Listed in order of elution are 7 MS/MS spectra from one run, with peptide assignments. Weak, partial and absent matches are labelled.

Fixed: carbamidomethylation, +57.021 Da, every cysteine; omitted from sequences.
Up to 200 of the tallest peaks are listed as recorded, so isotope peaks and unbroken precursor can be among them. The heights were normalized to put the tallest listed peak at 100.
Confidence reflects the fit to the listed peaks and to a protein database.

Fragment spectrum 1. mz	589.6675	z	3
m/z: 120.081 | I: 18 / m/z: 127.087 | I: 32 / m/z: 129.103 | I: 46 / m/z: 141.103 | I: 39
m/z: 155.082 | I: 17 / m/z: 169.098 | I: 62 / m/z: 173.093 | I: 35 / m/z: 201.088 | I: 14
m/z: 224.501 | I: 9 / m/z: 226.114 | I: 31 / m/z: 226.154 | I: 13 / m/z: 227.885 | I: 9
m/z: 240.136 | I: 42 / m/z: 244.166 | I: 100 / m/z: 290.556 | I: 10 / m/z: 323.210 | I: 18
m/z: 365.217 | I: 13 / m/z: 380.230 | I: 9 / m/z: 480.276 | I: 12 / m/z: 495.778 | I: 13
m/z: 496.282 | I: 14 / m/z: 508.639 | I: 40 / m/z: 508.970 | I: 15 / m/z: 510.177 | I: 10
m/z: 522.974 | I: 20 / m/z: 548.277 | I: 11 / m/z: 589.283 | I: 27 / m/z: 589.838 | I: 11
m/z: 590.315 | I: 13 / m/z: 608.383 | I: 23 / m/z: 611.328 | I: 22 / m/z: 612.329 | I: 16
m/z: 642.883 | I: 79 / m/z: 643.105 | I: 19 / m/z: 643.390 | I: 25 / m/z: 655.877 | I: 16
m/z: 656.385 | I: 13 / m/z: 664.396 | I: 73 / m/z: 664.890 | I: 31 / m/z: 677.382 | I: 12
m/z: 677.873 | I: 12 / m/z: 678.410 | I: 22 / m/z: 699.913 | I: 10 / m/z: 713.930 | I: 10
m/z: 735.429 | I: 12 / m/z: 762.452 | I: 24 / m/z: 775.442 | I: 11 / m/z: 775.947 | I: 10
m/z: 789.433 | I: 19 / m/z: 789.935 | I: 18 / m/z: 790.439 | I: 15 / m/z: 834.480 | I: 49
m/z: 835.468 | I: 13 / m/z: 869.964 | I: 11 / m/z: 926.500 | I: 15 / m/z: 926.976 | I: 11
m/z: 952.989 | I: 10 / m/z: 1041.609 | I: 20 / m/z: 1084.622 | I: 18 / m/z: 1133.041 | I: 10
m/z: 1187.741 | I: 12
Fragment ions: y2 at 244.17, y6 at 608.38, y8 at 834.48, y12(2+) at 664.40, y13(2+) at 699.91, y14(2+) at 735.43, y15(3+) at 522.97, b2 at 201.09, y1-18 at 129.10, y2-18 at 226.15, y12-17(2+) at 655.88, y15-17(2+) at 775.44, a2 at 173.09, PAA internal at 240.14, PPK internal at 323.21, y15-17(2+) iso1 at 775.95
Call: AEPAAPPKK[+43.0058]PEPAPVPK
Certainty: 20%
Competing matches: AEPAAPPK[+43.0058]KPEPAPVPK - 15%; other - 65%
Localization is not certain.

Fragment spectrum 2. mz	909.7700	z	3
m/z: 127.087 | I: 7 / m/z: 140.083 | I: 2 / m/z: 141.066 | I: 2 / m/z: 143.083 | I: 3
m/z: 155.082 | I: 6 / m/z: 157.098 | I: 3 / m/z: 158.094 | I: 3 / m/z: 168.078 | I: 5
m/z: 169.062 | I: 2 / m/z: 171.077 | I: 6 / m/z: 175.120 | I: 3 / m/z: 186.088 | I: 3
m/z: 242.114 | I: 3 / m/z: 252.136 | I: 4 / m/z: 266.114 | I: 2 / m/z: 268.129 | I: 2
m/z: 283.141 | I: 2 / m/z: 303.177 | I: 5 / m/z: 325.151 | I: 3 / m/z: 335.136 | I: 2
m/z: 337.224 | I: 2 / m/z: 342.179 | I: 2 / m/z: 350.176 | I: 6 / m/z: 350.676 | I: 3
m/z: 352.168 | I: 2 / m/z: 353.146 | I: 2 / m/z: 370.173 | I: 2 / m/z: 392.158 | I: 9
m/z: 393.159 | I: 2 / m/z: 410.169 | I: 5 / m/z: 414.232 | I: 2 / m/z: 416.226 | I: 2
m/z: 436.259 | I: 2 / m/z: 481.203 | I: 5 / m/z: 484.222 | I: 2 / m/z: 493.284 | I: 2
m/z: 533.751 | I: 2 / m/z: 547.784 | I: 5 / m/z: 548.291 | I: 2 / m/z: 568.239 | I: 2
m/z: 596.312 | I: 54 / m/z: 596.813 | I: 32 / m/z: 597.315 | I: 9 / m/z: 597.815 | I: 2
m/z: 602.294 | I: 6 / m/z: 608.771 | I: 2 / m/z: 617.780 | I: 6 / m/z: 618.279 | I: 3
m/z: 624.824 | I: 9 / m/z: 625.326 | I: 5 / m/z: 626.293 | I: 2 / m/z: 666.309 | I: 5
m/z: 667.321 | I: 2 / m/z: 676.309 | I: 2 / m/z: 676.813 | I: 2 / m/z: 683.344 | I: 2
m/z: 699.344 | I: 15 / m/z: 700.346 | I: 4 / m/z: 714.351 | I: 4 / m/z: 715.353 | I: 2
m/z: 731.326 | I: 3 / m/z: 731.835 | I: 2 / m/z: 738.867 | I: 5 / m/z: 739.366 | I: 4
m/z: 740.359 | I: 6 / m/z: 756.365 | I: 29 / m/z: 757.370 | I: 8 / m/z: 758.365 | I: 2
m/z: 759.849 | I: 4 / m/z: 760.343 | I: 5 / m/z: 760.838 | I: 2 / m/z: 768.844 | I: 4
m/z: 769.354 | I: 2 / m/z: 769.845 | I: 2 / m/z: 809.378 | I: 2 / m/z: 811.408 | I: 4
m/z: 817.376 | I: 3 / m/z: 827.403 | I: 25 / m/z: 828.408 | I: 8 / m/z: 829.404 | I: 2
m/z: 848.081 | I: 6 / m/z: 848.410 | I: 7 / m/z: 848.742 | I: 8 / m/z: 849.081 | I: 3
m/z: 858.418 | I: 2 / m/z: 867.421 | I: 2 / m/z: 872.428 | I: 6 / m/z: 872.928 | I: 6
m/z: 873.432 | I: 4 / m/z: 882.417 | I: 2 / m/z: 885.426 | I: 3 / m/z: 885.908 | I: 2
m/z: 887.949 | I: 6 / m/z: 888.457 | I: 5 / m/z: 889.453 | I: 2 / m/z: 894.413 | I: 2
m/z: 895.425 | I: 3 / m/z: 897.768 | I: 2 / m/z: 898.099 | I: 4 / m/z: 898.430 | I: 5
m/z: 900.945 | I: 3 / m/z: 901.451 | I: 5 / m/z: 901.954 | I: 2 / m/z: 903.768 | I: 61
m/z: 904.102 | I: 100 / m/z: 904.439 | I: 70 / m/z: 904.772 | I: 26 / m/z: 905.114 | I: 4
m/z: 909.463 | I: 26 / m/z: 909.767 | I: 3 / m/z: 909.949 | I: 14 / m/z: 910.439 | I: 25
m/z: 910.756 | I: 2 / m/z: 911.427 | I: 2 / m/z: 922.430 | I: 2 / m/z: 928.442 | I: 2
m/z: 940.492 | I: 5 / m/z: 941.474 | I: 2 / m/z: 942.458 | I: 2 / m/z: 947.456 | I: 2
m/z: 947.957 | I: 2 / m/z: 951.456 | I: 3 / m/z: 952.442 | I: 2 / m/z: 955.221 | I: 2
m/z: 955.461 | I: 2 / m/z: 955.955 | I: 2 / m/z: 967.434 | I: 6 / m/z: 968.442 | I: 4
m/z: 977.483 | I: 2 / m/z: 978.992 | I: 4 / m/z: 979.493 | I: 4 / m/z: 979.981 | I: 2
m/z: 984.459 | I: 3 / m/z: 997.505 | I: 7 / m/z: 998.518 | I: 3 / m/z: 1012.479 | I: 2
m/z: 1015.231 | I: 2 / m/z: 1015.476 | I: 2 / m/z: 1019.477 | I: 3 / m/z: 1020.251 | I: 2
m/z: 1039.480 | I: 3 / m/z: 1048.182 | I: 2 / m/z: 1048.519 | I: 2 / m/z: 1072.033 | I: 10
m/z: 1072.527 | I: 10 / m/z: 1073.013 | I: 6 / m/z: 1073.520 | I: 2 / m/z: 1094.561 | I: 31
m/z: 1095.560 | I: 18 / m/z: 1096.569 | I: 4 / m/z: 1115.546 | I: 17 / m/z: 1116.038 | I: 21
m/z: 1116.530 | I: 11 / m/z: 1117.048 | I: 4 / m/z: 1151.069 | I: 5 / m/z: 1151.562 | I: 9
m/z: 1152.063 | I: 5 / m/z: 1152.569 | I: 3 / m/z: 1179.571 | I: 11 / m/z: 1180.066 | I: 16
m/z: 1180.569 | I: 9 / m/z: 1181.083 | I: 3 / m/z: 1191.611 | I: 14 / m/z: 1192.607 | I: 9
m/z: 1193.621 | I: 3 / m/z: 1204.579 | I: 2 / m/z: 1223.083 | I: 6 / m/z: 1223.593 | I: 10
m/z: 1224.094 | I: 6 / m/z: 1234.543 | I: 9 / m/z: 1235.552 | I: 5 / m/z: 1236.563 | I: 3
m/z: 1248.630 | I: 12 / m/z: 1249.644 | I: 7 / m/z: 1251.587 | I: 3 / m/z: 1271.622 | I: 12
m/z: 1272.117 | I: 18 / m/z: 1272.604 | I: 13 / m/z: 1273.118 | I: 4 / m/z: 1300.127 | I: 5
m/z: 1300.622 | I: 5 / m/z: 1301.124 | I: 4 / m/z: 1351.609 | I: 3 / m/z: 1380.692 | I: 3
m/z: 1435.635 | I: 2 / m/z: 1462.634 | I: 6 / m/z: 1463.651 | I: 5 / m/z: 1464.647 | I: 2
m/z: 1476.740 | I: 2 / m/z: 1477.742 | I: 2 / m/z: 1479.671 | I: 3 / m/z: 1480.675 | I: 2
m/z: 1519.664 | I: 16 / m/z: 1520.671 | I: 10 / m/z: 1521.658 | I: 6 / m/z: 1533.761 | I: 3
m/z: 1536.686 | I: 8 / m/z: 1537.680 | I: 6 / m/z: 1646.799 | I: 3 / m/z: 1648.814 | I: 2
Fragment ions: y1 at 175.12, y3 at 303.18, y6 at 602.29, y7 at 699.34, y7(2+) at 350.18, y8 at 756.37, y9 at 827.40, y10 at 940.49, y11 at 997.51, y12 at 1094.56, y12(2+) at 547.78, y13 at 1191.61, y13(2+) at 596.31, y14 at 1248.63, y14(2+) at 624.82, y16 at 1476.74, y16(2+) at 738.87, y17 at 1533.76, y18 at 1646.80, y19(2+) at 872.43, y20(2+) at 900.95, y21(2+) at 978.99, y23(2+) at 1072.03, y24(2+) at 1115.55, y25(2+) at 1151.07, y26(2+) at 1179.57, y27(2+) at 1223.08, y28(2+) at 1271.62, y28(3+) at 848.08, y29(2+) at 1300.13, b2 at 186.09, b3 at 283.14, b4 at 370.17, b11 at 984.46, b14 at 1251.59, b14(2+) at 626.29, b16 at 1479.67, b17 at 1536.69, b17(2+) at 768.84, b18(2+) at 817.38, b20(2+) at 894.41, y9-18 at 809.38, b2-18 at 168.08, b2-17 at 169.06, b3-17 at 266.11, b4-18 at 352.17, b4-17 at 353.15, b5-17 at 410.17, b6-17 at 481.20, b7-17 at 568.24, b11-17 at 967.43, b11-17(2+) at 484.22, b14-17 at 1234.54, b14-17(2+) at 617.78, b15-17(2+) at 666.31, b16-17 at 1462.63, b16-18(2+) at 731.33, b17-17 at 1519.66, b17-18(2+) at 759.85, b17-17(2+) at 760.34, b20-18(2+) at 885.43, b20-17(2+) at 885.91, b21-17(2+) at 942.46, b22-18(2+) at 977.48, b27-17(2+) at 1204.58, a2 at 158.09, a4 at 342.18, prec-18(3+) at 903.77, prec(3+) at 909.77, GP-28 internal at 127.09, P[+15.9949]G-28 internal at 143.08, GP internal at 155.08, P[+15.9949]G internal at 171.08, GPS internal at 242.11, GPP internal at 252.14, GPP[+15.9949] internal at 268.13, GPP[+15.9949]G internal at 325.15, PPGLA internal at 436.26, y7(2+) iso1 at 350.68, y13(2+) iso1 at 596.81, y13(2+) iso2 at 597.32, y13(2+) iso3 at 597.82, b14-17(2+) iso1 at 618.28, y14(2+) iso1 at 625.33, y7 iso1 at 700.35, y16(2+) iso1 at 739.37, y8 iso1 at 757.37, y9 iso1 at 828.41, y9 iso2 at 829.40, y28(3+) iso1 at 848.41, y28(3+) iso2 at 848.74, y28(3+) iso3 at 849.08, y19(2+) iso1 at 872.93, y19(2+) iso2 at 873.43, y20(2+) iso1 at 901.45, y20(2+) iso2 at 901.95, prec-18(3+) iso1 at 904.10, prec-18(3+) iso2 at 904.44, prec-18(3+) iso3 at 904.77, b11-17 iso1 at 968.44, y21(2+) iso1 at 979.49, y23(2+) iso1 at 1072.53, y12 iso1 at 1095.56, y12 iso2 at 1096.57, y24(2+) iso1 at 1116.04, y24(2+) iso2 at 1116.53, y25(2+) iso1 at 1151.56, y25(2+) iso2 at 1152.06, y25(2+) iso3 at 1152.57, y26(2+) iso1 at 1180.07, y26(2+) iso2 at 1180.57, y13 iso1 at 1192.61, y13 iso2 at 1193.62, y27(2+) iso1 at 1223.59, y27(2+) iso2 at 1224.09, b14-17 iso1 at 1235.55, b14-17 iso2 at 1236.56, y14 iso1 at 1249.64, y28(2+) iso1 at 1272.12, y29(2+) iso1 at 1300.62, y29(2+) iso2 at 1301.12, y16 iso1 at 1477.74, b16 iso1 at 1480.68, b17-17 iso1 at 1520.67, b17 iso1 at 1537.68
Call: QGPSGASGERGPP[+15.9949]GPMGPPGLAGPP[+15.9949]GEAGR
Certainty: 75%
Competing matches: other - 25%

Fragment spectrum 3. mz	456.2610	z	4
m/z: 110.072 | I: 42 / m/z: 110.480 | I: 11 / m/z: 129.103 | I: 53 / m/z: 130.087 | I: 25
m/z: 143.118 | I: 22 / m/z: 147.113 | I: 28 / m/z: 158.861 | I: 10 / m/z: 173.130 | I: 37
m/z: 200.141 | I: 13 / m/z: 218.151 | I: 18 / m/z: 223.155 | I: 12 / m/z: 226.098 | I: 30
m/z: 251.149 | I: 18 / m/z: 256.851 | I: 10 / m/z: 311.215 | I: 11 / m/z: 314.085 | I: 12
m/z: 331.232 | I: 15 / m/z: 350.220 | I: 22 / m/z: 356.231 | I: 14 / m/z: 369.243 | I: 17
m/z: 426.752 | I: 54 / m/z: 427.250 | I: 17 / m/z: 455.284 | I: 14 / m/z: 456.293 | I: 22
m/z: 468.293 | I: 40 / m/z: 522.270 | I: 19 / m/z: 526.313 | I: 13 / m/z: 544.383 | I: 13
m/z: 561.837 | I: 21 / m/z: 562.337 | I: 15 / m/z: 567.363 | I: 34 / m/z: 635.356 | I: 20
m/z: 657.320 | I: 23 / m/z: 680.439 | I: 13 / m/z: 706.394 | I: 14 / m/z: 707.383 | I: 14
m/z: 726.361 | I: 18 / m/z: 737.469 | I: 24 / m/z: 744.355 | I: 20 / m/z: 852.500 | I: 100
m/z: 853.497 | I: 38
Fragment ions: y1 at 147.11, y2 at 218.15, y3 at 331.23, y4 at 468.29, y5 at 567.36, y6 at 680.44, y7 at 737.47, y7(2+) at 369.24, y8 at 852.50, y8(2+) at 426.75, b3 at 356.23, y1-18 at 129.10, y1-17 at 130.09, a2 at 200.14, HL-28 internal at 223.16, HL internal at 251.15, LVH internal at 350.22, immonium H at 110.07, y8(2+) iso1 at 427.25, y8 iso1 at 853.50
Call: INKLDADSLN[+0.9840]GLVHLAK
Certainty: 90%
Protein match: Decorin (DCN, A0A6J0S9P1)

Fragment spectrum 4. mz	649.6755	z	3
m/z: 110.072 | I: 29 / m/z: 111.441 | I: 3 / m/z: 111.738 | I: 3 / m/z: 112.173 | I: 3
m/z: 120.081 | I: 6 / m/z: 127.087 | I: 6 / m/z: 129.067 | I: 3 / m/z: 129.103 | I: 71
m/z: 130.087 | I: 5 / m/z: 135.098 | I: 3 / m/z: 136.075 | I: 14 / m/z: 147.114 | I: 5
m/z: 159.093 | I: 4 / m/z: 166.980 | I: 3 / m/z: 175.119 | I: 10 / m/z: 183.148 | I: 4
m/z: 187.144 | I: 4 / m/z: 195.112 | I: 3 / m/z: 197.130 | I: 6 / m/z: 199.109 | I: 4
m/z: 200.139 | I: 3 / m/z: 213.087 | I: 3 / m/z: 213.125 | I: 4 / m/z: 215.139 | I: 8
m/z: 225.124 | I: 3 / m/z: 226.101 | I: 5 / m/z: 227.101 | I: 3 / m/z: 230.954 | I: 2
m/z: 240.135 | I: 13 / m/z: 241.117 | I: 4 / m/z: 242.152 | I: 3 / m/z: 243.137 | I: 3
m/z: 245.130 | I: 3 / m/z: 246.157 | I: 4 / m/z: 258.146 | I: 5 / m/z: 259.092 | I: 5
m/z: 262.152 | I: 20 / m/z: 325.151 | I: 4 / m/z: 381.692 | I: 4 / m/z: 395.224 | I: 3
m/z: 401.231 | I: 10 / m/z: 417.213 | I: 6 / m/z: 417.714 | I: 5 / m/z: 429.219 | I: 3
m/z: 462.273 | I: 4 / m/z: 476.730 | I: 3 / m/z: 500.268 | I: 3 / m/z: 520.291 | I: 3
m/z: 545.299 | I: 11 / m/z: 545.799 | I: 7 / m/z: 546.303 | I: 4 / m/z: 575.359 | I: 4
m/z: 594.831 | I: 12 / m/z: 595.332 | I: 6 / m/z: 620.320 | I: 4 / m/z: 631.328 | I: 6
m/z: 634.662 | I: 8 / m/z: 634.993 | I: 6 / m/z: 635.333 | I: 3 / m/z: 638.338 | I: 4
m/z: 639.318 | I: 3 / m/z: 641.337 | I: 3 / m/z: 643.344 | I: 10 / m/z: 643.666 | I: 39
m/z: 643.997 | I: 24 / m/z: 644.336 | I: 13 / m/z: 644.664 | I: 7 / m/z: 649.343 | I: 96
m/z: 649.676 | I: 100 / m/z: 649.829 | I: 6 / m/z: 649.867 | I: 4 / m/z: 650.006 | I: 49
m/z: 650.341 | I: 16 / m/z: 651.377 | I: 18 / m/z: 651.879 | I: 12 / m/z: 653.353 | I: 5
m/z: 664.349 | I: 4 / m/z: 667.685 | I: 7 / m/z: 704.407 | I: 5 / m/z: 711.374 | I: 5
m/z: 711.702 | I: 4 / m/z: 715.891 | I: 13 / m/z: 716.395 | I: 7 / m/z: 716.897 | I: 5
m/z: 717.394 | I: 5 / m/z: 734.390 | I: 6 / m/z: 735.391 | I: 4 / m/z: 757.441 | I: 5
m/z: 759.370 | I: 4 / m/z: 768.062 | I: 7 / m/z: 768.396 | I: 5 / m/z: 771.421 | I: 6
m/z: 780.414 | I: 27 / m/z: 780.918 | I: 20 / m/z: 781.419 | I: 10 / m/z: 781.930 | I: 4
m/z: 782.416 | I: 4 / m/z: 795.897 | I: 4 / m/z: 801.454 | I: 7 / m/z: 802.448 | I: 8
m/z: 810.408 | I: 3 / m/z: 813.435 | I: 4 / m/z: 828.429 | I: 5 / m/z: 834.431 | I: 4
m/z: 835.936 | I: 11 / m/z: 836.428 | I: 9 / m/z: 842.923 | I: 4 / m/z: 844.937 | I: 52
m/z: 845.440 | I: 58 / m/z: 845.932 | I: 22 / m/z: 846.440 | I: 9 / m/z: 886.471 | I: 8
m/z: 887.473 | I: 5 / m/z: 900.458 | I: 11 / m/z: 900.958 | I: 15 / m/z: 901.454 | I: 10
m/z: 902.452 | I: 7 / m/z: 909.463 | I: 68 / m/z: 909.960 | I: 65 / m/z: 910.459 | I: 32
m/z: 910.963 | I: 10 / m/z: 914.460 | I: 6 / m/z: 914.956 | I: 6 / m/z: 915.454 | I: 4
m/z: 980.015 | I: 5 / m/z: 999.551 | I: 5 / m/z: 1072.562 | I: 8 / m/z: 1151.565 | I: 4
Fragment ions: y1 at 175.12, y2 at 262.15, y9(2+) at 545.30, y10(2+) at 594.83, y11(2+) at 651.38, y12(2+) at 715.89, y13(2+) at 780.41, y14(2+) at 844.94, y15(2+) at 909.46, b2 at 258.15, b7(2+) at 429.22, b8 at 914.46, b14(2+) at 842.92, y6-17 at 771.42, y9-17 at 1072.56, y14-18(2+) at 835.94, y15-18(2+) at 900.46, y15-17(2+) at 900.96, b2-18 at 240.14, b2-17 at 241.12, b14-17(2+) at 834.43, prec-18(3+) at 643.34, prec-17(3+) at 643.67, prec(3+) at 649.34, EL-28 internal at 215.14, EL-18 internal at 225.12, EL internal at 243.14, LM internal at 245.13, EE internal at 259.09, y9(2+) iso1 at 545.80, y9(2+) iso2 at 546.30, y10(2+) iso1 at 595.33, prec-17(3+) iso1 at 644.00, prec-17(3+) iso2 at 644.34, prec(3+) iso1 at 649.68, prec(3+) iso2 at 650.01, prec(3+) iso3 at 650.34, y11(2+) iso1 at 651.88, y12(2+) iso1 at 716.40, y12(2+) iso2 at 716.90, y12(2+) iso3 at 717.39, y13(2+) iso1 at 780.92, y13(2+) iso2 at 781.42, y14(2+) iso1 at 845.44, y15-17(2+) iso1 at 901.45, y15(2+) iso1 at 909.96, y15(2+) iso2 at 910.46, y15(2+) iso3 at 910.96
Call: KEEEELVGLMQRIESR isolated at M+1
Certainty: 99%
Protein match: Troponin T, slow skeletal muscle (TNNT1, A0ABM5GQ14)

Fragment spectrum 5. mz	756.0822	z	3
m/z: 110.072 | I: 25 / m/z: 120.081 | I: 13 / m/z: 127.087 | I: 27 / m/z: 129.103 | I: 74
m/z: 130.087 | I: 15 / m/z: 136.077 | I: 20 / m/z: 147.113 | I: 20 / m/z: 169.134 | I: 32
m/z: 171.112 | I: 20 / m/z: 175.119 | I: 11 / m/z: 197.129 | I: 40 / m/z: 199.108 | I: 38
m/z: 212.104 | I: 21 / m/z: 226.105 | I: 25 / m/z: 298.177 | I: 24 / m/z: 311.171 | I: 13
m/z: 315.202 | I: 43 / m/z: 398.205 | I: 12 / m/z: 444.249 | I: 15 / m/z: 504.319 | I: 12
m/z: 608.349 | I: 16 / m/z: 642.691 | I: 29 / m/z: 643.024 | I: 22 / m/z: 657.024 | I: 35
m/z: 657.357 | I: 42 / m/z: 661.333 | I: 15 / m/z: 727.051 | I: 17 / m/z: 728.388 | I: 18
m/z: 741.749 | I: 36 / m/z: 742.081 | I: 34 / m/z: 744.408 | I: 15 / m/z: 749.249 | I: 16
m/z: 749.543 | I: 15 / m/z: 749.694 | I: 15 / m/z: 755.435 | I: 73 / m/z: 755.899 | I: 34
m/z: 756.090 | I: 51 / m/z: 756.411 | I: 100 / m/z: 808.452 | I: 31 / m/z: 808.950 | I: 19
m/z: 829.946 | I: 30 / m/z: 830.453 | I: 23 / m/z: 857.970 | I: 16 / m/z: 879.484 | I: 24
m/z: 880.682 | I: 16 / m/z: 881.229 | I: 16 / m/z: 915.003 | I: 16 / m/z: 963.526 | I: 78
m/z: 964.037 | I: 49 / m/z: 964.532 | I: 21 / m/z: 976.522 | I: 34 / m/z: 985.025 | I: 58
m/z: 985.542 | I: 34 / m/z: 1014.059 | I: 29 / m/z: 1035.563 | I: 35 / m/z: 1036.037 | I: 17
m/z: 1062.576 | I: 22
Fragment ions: y1 at 147.11, y3 at 315.20, y10(2+) at 608.35, y14(2+) at 808.45, y15(2+) at 857.97, y16(2+) at 915.00, y17(2+) at 963.53, y17(3+) at 642.69, y18(2+) at 1014.06, y19(2+) at 1062.58, b17(2+) at 976.52, y1-18 at 129.10, y1-17 at 130.09, y3-17 at 298.18, PNV internal at 311.17, PNVS internal at 398.21, y17(3+) iso1 at 643.02, y14(2+) iso1 at 808.95
Call: [+43.0058]-VPTPNVSVVDLTCRLEKPAK
Certainty: 25%
Competing matches: other - 75%

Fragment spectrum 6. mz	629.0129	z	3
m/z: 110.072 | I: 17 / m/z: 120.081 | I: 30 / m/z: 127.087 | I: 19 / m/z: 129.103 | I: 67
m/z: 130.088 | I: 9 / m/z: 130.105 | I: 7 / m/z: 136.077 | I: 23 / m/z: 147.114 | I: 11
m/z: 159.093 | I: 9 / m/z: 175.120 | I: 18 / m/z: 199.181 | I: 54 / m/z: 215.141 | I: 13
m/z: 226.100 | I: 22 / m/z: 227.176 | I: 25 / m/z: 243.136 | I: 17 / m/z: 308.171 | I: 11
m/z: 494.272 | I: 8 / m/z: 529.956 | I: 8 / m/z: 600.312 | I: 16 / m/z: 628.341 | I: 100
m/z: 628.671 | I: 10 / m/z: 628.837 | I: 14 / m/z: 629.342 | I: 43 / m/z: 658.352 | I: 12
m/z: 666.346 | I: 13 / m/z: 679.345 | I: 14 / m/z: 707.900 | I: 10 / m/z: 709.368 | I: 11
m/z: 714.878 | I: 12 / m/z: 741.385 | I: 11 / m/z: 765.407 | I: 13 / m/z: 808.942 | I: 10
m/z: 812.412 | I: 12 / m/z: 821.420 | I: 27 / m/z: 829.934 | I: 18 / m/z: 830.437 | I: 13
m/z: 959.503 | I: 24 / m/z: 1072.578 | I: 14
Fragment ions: y1 at 175.12, y5 at 709.37, y7 at 959.50, y8 at 1072.58, y10(2+) at 658.35, y11(2+) at 714.88, y12(2+) at 765.41, y13(2+) at 829.93, b2 at 227.18, y13-17(2+) at 821.42, a2 at 199.18, TI internal at 215.14, LE internal at 243.14, immonium H at 110.07, immonium F at 120.08, y13(2+) iso1 at 830.44
Call: LLETIDQLHLEFSK[+43.0058]R
Certainty: 80%
Competing matches: other - 20%

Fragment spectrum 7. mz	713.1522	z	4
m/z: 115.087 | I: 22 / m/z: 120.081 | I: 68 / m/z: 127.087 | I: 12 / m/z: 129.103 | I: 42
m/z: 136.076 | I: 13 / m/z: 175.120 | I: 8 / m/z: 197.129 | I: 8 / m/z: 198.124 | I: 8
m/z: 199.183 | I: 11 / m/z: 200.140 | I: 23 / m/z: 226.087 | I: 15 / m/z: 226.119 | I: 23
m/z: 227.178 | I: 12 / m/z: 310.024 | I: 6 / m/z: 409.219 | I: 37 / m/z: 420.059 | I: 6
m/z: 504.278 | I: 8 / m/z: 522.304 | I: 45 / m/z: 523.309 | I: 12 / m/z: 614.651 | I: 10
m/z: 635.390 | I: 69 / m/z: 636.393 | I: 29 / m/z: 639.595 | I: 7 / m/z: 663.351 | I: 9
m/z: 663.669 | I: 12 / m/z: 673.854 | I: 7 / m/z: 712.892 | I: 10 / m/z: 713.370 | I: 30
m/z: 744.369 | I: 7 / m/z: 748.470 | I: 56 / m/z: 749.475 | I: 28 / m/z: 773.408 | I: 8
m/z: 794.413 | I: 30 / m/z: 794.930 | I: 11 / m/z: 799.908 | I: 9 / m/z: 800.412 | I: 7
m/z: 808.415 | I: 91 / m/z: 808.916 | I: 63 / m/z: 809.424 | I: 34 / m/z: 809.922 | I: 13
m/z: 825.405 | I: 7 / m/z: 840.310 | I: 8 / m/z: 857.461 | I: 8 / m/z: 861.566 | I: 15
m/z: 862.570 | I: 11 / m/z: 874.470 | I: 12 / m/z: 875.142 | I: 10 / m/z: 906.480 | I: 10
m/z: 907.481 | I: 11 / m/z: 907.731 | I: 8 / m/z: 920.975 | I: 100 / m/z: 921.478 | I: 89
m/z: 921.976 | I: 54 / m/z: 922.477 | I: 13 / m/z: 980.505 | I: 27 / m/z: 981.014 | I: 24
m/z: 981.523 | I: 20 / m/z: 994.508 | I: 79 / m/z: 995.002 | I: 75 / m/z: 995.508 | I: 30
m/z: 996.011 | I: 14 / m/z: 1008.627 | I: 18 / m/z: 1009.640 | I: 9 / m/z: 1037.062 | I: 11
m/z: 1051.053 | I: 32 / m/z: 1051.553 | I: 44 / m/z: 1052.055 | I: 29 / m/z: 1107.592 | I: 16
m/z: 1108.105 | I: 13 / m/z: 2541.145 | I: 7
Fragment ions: y1 at 175.12, y3 at 409.22, y4 at 522.30, y5 at 635.39, y6 at 748.47, y7 at 861.57, y8 at 1008.63, y23(3+) at 874.47, b15(2+) at 808.42, b17(2+) at 920.98, b18(2+) at 994.51, b18(3+) at 663.35, b19(2+) at 1051.05, b20(2+) at 1107.59, b15-17(2+) at 799.91, a2 at 200.14, prec(4+) at 712.89, PQ-28 internal at 198.12, LI-28 internal at 199.18, PQ internal at 226.12, LI internal at 227.18, immonium F at 120.08, y4 iso1 at 523.31, y5 iso1 at 636.39, y6 iso1 at 749.48, b15-17(2+) iso1 at 800.41, b15(2+) iso1 at 808.92, b15(2+) iso2 at 809.42, b15(2+) iso3 at 809.92, y7 iso1 at 862.57, b17(2+) iso1 at 921.48, b17(2+) iso2 at 921.98, b17(2+) iso3 at 922.48, b18(2+) iso1 at 995.00, b18(2+) iso2 at 995.51, b18(2+) iso3 at 996.01, b19(2+) iso1 at 1051.55, b19(2+) iso2 at 1052.06
Call: NIFTRPSGSRIEEGAPQFLILLFSR isolated at M+1
Certainty: 90%
Protein match: Collagen alpha-3(VI) chain isoform X2 (COL6A3, A0A6J0UD58)

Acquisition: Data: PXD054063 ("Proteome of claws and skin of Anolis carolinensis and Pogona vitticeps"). The study covers Anolis carolinensis and Pogona vitticeps. Sample conditions: material: back skin. Enzymatic digestion was performed using trypsin. How were the spectra acquired? On Orbitrap Exploris 480, using HCD.